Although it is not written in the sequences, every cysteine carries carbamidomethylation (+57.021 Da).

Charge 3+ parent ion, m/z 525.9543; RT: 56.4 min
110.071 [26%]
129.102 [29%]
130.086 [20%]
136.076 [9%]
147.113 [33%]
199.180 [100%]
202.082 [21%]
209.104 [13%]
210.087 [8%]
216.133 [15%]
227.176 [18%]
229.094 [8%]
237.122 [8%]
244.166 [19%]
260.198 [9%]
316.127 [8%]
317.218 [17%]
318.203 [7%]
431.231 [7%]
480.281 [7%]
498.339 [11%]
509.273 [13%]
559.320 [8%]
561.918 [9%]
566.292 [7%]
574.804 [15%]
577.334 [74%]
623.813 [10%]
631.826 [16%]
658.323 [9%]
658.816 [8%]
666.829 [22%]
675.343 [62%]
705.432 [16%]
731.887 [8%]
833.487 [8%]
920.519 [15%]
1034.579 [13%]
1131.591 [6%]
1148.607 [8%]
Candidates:
- LISNNNSQKPYGLK (0.99)
Molecular formula: C69H114N20O22
Calculated monoisotopic mass: 1574.8417 Da
Bonds covered: 12 of 13
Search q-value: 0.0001
Taxon: Saccharomyces cerevisiae
Residues whose order the peaks leave open: none
Marked peaks: y1-H2O at 129.102, y1-NH3 at 130.086, Imm-Y at 136.076, y1 at 147.113, a2 at 199.180, SN internal at 202.082, b2 at 227.176, NN internal at 229.094, y2 at 260.198, SNN internal at 316.127, y3 at 317.218, PYGL internal at 431.231, y4 at 480.281, y9-NH3++ at 509.273, y10-NH3++ at 566.292, y10++ at 574.804, y5 at 577.334, y11++ at 631.826, y12-NH3++ at 666.829, y12++ at 675.343, y6 at 705.432, y13++ at 731.887, y7 at 833.487, y8 at 920.519, y10 at 1148.607

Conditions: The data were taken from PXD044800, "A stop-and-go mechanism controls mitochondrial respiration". Taxonomy: Saccharomyces cerevisiae. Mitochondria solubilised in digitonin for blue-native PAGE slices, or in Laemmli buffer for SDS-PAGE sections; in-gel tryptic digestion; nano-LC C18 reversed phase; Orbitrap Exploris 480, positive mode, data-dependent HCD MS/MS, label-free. The sample: material: mitochondria. Enzyme used for proteolysis: trypsin. Data were collected on Orbitrap Exploris 480.